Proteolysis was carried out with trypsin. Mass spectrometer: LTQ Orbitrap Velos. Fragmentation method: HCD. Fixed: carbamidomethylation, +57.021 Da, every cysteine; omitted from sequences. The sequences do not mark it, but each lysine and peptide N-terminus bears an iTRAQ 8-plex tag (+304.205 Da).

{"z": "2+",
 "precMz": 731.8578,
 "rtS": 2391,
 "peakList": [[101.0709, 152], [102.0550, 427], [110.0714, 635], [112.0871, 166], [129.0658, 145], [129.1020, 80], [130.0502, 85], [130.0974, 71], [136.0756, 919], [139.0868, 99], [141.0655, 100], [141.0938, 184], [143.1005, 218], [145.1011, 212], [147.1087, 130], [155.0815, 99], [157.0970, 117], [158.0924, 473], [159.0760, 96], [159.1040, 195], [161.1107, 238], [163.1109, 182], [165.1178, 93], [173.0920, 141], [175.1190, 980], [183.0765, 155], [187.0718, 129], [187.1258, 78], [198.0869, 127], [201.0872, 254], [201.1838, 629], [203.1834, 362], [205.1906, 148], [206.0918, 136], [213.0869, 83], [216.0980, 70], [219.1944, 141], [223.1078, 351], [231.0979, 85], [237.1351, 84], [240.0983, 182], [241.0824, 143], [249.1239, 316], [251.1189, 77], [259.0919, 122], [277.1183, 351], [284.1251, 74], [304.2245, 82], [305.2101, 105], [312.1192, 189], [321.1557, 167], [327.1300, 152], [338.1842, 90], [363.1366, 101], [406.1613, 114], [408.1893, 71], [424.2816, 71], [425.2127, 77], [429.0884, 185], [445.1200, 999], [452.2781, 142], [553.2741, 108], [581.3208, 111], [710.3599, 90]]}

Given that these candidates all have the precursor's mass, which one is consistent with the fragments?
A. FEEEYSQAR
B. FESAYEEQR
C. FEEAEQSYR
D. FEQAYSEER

C
Count the b and y ions that match: 4 for A, 3 for B, 7 for C and 3 for D.

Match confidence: 0.99
Explained peaks: 101.07 [Imm-Q], 102.06 [Imm-E], 112.09 [Imm-R-NH3], 136.08 [Imm-Y], 158.09 [y1-NH3], 175.12 [y1], 305.21 [whole tag], 321.16 [y2-NH3], 338.18 [y2], 408.19 [y3-NH3], 424.28 [a1], 425.21 [y3], 452.28 [b1], 553.27 [y4], 581.32 [b2], 710.36 [b3]